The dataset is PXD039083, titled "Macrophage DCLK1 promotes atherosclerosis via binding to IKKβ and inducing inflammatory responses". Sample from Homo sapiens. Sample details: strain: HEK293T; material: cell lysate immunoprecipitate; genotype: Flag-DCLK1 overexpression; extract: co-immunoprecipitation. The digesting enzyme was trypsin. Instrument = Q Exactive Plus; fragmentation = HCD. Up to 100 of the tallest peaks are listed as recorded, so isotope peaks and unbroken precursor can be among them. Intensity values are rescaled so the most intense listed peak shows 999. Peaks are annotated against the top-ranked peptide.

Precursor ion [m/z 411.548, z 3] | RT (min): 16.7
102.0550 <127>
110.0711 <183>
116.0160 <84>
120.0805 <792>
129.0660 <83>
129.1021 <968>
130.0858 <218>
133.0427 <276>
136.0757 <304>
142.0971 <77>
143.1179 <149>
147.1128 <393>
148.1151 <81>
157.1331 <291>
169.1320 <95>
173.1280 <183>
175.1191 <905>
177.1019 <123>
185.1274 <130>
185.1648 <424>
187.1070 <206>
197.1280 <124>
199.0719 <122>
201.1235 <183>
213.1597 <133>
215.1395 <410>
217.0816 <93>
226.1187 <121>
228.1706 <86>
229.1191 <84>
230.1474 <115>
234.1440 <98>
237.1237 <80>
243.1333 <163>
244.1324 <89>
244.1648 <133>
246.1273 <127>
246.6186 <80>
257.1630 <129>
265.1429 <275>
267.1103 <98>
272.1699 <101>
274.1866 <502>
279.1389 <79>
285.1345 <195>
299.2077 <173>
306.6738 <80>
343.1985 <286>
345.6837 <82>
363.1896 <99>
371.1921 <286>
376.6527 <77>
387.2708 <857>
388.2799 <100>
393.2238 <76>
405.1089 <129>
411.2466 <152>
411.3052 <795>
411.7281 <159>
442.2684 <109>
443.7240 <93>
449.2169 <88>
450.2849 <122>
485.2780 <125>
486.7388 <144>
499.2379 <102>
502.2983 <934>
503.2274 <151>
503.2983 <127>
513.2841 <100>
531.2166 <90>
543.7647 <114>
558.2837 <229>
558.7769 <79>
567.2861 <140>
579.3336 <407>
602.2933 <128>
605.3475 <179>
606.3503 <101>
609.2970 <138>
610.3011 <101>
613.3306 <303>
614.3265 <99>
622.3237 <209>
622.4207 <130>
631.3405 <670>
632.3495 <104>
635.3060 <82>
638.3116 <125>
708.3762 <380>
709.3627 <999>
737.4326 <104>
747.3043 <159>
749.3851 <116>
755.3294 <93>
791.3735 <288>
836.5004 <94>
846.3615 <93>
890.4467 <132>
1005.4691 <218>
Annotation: 175.1191 y1, 274.1866 y2, 387.2708 y3, 502.2983 y4, 631.3405 y5, 791.3735 y6, 890.4467 y7, 1005.4691 y8, 567.2861 y9^2+, 228.1706 b2, 343.1985 b3, 442.2684 b4, 602.2933 b5, 846.3615 b7, 257.1630 y2-NH3, 485.2780 y4-NH3, 613.3306 y5-H2O, 558.2837 y9-H2O^2+, 558.7769 y9-NH3^2+, 405.1089 int. C[Carbamidomethyl]ED, 503.2274 int. KDVC[Carbamidomethyl], 102.0550 Imm-E, 133.0427 Imm-C(cam), 503.2983 y4 isotope, 632.3495 y5 isotope
Plausible peptides: {"VKDVC[Carbamidomethyl]EDLVR": "almost certain, 99%"}
Chemical formula: C51H89N15O18S
Monoisotopic mass: 1231.6231 Da
Explained intensity: 34%
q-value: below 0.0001
From protein: DNA-directed RNA polymerase III subunit RPC2 (POLR3B, Q9NW08)
Stretches of unproven order: none